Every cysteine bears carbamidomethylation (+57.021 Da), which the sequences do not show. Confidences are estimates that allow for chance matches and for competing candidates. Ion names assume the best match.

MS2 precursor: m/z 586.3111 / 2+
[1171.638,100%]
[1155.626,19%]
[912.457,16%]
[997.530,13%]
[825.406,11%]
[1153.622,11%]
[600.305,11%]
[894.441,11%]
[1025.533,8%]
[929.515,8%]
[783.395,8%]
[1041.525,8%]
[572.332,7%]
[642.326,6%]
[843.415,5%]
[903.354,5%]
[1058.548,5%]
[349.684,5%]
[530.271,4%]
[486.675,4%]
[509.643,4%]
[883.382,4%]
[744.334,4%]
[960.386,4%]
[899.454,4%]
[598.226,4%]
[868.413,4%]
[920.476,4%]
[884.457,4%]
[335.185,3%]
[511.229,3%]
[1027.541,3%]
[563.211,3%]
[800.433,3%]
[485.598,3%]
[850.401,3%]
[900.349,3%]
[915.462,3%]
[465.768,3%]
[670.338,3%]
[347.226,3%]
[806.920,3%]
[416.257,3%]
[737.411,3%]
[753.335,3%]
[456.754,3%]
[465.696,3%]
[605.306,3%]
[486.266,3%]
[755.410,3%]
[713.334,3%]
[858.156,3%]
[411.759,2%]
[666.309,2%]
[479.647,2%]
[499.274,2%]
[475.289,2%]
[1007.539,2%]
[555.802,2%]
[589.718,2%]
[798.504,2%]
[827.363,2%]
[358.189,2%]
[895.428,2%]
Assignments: 1171.638 -> p, 912.457 -> b9, 997.530 -> a10, 825.406 -> b8, 600.305 -> b5, 894.441 -> b9-H2O, 1025.533 -> b10, 929.515 -> y9, 1041.525 -> y10-NH3, 572.332 -> y6, 1058.548 -> y10, 884.457 -> a9, 335.185 -> y7-NH3++, 347.226 -> y3, 456.754 -> y9-NH3++, 486.266 -> b4, 475.289 -> y5, 1007.539 -> b10-H2O, 895.428 -> b9-NH3
Peptide call: IESRNPAGSIK - 90%
Calculated monoisotopic mass: 1170.6357 Da
Bond coverage: 8 of 10
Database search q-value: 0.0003

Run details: The proteins were cleaved with trypsin. The instrument was timsTOF Pro.